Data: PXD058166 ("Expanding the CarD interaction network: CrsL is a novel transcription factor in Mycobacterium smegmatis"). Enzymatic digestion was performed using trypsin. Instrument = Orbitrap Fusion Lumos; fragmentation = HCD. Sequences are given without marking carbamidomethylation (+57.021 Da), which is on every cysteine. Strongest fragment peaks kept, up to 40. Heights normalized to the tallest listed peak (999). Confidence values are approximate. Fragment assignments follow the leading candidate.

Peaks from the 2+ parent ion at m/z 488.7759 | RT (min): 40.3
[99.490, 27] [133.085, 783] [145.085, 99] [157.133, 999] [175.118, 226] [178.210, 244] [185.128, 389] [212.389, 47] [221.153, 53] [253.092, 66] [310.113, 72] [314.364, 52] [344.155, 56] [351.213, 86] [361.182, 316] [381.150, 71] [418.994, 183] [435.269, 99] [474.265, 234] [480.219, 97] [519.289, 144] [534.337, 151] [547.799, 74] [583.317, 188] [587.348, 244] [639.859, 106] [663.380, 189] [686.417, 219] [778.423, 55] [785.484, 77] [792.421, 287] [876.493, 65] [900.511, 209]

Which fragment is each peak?
175.118 y1 +R, 435.269 y3 +FI, 534.337 y4 +V, 663.380 y5 +E, 792.421 y6 +E, 185.128 b2 +AL, 157.133 a2

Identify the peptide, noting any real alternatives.
* ALEEVFIR - 0.99
Looks chimeric with: ALIAGHDVVLLGER [z=3] - 361.182 y3, 474.265 y4, 587.348 y5, 686.417 y6, 785.484 y7, 876.493 b9, 900.511 y8